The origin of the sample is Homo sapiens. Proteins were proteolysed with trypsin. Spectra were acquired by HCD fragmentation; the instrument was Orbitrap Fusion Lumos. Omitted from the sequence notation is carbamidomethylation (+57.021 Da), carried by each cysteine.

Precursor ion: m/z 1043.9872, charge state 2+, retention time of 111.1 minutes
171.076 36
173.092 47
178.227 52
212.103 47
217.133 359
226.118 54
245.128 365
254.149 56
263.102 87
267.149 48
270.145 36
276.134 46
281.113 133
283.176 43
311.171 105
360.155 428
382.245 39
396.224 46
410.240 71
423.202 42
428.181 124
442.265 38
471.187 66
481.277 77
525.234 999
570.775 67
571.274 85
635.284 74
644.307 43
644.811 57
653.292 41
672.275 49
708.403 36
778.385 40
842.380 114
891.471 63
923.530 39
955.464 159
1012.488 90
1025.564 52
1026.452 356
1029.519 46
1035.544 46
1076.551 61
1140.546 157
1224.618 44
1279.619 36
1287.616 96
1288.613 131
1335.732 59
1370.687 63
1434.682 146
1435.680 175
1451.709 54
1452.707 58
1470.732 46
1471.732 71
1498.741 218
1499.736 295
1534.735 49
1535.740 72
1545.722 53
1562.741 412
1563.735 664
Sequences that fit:
* M(+15.99)SAQTHGLLGQFFQPFDF, probability 95%
Theoretical neutral mass: 2085.9618 Da; Bond coverage: 10 of 17; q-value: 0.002; Source protein: Inter-alpha-trypsin inhibitor heavy chain H3 (ITIH3, Q06033); Residues: 802-819; Cleavage: one end was not made by the enzyme
Explained peaks:
mz,ion
171.076,b2-CH4SO
263.102,y2-H2O
281.113,y2
360.155,int. PFD
423.202,int. QFF
428.181,y3
525.234,y4
570.775,b11^2
571.274,b11^2 isotope
635.284,y5-H2O
644.307,b12^2
644.811,b12^2 isotope
653.292,y5
672.275,b6
778.385,b8-CH4SO
842.380,b8
891.471,b9-CH4SO
955.464,b9
1012.488,b10
1076.551,b11-CH4SO
1140.546,b11
1287.616,b12
1288.613,b12 isotope
1370.687,b13-CH4SO
1434.682,b13
1435.680,b13 isotope
1498.741,b14-CH4SO
1499.736,b14-CH4SO isotope
1534.735,y13-H2O
1535.740,y13-NH3
1545.722,b14-NH3
1562.741,b14
1563.735,b14 isotope